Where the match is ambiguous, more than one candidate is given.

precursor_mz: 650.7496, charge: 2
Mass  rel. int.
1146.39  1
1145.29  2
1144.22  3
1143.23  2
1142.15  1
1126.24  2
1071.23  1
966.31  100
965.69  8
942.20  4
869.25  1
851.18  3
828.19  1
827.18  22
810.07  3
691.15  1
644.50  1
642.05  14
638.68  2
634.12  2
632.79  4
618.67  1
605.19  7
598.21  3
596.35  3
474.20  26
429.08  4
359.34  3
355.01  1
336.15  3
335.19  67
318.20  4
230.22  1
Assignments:
  335.19 y2
  827.18 y6
  942.20 y7
  359.34 b1
  474.20 b2
  851.18 b5
  966.31 b6
  1126.24 b7
  318.20 y2-NH3
  810.07 y6-NH3
  828.19 y6 isotope
Call: (tmt)-EDC(cam)GC(cam)DC(cam)R
Probability correct: 99%
Modified residues: a TMT 6/10/11-plex tag on the N-terminus, carbamidomethylation on C3, carbamidomethylation on C5 and carbamidomethylation on C7
Formula: C44[13C]4H78N15[15N]O20S3
Bonds covered: 5 of 7
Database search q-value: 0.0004
Protein match: Cysteine/serine-rich nuclear protein 3 (Csrnp3, P59055)
Position in protein: 222-229
Organism: Mus musculus
Observed mass: 1299.485 Da
Residues the ladder does not order: C3-C5

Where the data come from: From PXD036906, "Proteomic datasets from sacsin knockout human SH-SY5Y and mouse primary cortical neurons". The specimen is from Mus musculus. The enzyme used for digestion was trypsin. Method used for fragmentation: CID. Fragments were measured at unit resolution, so match them within 0.5 m/z.